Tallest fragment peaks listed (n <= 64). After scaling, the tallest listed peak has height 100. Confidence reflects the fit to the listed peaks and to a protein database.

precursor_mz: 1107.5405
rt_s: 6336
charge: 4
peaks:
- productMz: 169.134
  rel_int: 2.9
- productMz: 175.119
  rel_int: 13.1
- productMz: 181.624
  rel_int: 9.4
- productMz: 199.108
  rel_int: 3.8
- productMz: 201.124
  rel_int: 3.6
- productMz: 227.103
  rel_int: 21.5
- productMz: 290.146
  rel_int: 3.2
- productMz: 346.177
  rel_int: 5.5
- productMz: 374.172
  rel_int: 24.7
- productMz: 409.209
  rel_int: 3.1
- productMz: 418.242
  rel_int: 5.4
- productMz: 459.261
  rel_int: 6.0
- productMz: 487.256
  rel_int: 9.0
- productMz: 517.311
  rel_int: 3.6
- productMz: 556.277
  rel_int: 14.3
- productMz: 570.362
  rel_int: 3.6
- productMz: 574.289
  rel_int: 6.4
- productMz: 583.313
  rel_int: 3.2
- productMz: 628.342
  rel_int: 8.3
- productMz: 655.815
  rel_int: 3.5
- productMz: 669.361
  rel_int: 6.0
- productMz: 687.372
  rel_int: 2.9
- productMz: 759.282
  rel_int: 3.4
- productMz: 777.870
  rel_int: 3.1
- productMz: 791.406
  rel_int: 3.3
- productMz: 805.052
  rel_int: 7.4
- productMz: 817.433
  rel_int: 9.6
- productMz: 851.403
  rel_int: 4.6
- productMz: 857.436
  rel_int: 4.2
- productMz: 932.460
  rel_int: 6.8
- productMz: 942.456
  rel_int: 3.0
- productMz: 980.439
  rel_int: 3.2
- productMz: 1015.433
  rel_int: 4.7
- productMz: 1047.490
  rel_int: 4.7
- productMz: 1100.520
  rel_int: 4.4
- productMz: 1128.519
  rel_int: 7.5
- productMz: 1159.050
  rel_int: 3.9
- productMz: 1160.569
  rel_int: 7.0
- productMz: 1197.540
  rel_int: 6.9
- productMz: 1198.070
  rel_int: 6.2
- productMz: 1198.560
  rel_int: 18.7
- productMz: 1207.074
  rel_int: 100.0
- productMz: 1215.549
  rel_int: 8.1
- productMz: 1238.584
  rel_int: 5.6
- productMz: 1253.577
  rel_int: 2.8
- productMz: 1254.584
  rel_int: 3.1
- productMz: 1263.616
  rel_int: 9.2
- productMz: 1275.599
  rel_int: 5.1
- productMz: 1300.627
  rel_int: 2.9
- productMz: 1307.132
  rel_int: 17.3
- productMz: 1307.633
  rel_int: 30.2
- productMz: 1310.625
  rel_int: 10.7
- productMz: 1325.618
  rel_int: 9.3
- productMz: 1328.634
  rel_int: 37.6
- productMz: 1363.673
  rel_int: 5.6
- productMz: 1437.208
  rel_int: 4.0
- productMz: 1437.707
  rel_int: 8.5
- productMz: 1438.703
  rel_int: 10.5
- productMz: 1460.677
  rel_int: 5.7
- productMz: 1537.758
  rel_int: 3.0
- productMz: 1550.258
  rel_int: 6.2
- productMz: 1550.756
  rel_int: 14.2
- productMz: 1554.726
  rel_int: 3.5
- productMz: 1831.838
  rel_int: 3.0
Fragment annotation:
175.119  y1
290.146  y2
418.242  y3
517.311  y4
817.433  y6
932.460  y7
1047.490  y8
1160.569  y9
1275.599  y10
1460.677  y12
980.439  y16 2+
1207.074  y21 2+
805.052  y21 3+
1263.616  y22 2+
1307.132  y23 2+
1363.673  y24 2+
1437.208  y25 2+
1550.258  y27 2+
759.282  b7
1015.433  b9
1128.519  b10
1215.549  b11
1328.634  b12
1554.726  b14
777.870  b14 2+
851.403  b15 2+
1198.070  y21-H2O 2+
1198.560  y21-NH3 2+
1197.540  b11-H2O
1310.625  b12-H2O
655.815  b12-H2O 2+
942.456  b17-H2O 2+
201.124  a2
1100.520  a10
199.108  internal-PE-CO
227.103  internal-PE
374.172  internal-PEF
487.256  internal-LPEF
574.289  internal-PEFIS
583.313  internal-PVGTVE
687.372  internal-PEFISL
1307.633  y23 2+ 13C
1437.707  y25 2+ 13C
1550.756  y27 2+ 13C
Proposed sequence: DLDQDGDKQLSLPEFISLPVGTVENQQGQDIDDNWVKDR
Conf.: 99%
Competing matches: none
Mods: none; Precursor error: +2.9 ppm; Share of listed intensity explained: 81%; Bonds covered: 21 of 38; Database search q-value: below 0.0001; Neutral mass: 4426.133 Da

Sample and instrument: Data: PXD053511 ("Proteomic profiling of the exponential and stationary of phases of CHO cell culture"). Source organism: Cricetulus griseus. Conditions of this sample: strain: CHO-K1GS (non-antibody producing); material: cell pellet; medium: CD FortiCHO with 4 mM L-glutamine; treatment: cycloheximide before harvest; dose: 100 µg/ml for 5 min; time: 96 h (exponential phase). Enzyme: trypsin. Fragment spectra were generated by HCD and measured on Orbitrap Eclipse.